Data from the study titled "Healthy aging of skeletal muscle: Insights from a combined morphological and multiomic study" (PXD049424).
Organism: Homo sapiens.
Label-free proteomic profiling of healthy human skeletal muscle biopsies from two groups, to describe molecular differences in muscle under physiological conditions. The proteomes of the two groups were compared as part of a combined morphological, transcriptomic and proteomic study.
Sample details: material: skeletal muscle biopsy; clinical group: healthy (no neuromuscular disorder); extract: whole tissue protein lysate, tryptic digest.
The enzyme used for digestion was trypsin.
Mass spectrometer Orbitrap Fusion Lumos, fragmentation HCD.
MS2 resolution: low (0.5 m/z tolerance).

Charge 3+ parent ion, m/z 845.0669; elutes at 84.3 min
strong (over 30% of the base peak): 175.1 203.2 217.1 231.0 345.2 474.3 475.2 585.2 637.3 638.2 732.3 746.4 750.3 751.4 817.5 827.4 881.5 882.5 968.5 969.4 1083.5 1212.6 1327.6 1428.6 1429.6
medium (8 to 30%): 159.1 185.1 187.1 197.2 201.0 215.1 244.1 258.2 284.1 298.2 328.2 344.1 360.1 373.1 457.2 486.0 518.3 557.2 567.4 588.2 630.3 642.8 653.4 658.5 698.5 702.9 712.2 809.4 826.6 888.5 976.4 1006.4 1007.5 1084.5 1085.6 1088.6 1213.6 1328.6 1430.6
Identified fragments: 175.1 y1 +R; 345.2 y3 +GI; 474.3 y4 +E; 637.3 y5 +Y; 750.3 y6 +I; 881.5 y7 +M; 968.5 y8 +S; 1083.5 y9 +D; 1212.6 y10 +E; 1327.6 y11 +D; 1428.6 y12 +T; 231.0 b2 +MV; 344.1 b3 +I; 1006.4 b9; 328.2 y3-NH3; 457.2 y4-NH3; 1088.6 b10-NH3; 203.2 a2; 159.1 immonium W; 638.2 y5 M+1; 751.4 y6 M+1; 882.5 y7 M+1; 969.4 y8 M+1; 1084.5 y9 M+1; 1213.6 y10 M+1; 1328.6 y11 M+1; 1429.6 y12 M+1
Hits: {"MVIWGANAYVTDEDSMIYEGIR": 0.99}
Elemental formula: C112H169N27O36S2; Calculated mass: 2532.1665 Da; Mass error: +4.9 ppm; Backbone bonds with an ion: 14 of 21; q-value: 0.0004; Species: Homo sapiens